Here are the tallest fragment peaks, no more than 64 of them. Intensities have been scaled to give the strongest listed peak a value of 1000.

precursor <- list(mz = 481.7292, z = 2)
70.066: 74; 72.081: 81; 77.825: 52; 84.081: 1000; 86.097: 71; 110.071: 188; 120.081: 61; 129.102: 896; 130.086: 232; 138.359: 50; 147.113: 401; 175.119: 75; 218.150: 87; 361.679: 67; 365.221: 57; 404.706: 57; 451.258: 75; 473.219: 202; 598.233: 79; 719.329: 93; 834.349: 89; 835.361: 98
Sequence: KDGC[Carbamidomethyl]HFAK
Confidence in the match: 99%
Other candidates: none
Mods: carbamidomethylation on C4
Molecular formula: C41H63N13O12S
Calculated monoisotopic mass: 961.4440 Da
Precursor error: -0.1 ppm
Matched intensity: 83%
Bonds covered: 5 of 7
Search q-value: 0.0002
Organism: Nasonia vitripennis
Observed mass: 961.444 Da
Peak assignments:
70.066: 74 = ?; 72.081: 81 = ?; 77.825: 52 = ?; 84.081: 1000 = K-NH3 immonium; 86.097: 71 = ?; 110.071: 188 = H immonium; 120.081: 61 = F immonium; 129.102: 896 = y1-H2O; 130.086: 232 = y1-NH3; 138.359: 50 = ?; 147.113: 401 = y1; 175.119: 75 = ?; 218.150: 87 = y2; 361.679: 67 = ?; 365.221: 57 = y3; 404.706: 57 = ?; 451.258: 75 = ?; 473.219: 202 = prec-NH3^2; 598.233: 79 = b5; 719.329: 93 = y6; 834.349: 89 = y7; 835.361: 98 = ?

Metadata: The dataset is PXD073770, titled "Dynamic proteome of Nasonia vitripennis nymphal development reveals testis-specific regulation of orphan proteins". This sample is of Nasonia vitripennis origin. Proteomic profiling of heads, legs and testes of Nasonia vitripennis males across four successive pupal stages (white, red-eyed white, bicolor, black nymph), with a focus on testis differentiation. Each tissue and stage was sampled as three independent pools of 64 wasps. Protease: trypsin. Which instrument? Q Exactive HF.